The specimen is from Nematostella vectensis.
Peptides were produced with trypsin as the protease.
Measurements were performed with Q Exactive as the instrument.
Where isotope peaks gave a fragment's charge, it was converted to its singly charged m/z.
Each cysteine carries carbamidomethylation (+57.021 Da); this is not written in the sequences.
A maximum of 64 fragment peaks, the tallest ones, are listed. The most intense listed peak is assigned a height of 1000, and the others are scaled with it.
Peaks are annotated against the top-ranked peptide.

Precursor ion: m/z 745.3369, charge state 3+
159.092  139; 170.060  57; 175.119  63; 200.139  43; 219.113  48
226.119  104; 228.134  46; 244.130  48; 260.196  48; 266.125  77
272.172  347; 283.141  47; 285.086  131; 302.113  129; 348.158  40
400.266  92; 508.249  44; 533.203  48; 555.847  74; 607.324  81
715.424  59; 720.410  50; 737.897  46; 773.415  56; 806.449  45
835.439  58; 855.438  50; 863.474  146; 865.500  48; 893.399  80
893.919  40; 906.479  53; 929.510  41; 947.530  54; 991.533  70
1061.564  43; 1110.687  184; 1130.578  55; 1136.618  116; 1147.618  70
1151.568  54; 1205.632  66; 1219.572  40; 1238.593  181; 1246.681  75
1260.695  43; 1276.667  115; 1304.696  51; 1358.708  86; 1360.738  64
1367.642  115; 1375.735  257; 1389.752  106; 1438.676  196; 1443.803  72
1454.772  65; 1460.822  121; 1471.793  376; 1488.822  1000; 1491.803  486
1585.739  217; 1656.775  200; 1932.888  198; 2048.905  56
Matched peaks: 175.12 -> y1 | 272.17 -> y2 | 400.27 -> y3 | 806.45 -> y7 | 863.47 -> y8 | 991.53 -> y9 | 1151.57 -> y10 | 1238.59 -> y11 | 1367.64 -> y12 | 1438.68 -> y13 | 1585.74 -> y14 | 1656.78 -> y15 | 1932.89 -> y17 | 302.11 -> b2 | 159.09 -> imm(W)
Top hit: WDFEAFAESCQGSYGVKPR [99%]
Chemical formula: C100H140N26O31S; Calculated monoisotopic mass: 2232.9899 Da; Precursor error: -0.4 ppm; Taxon: Nematostella vectensis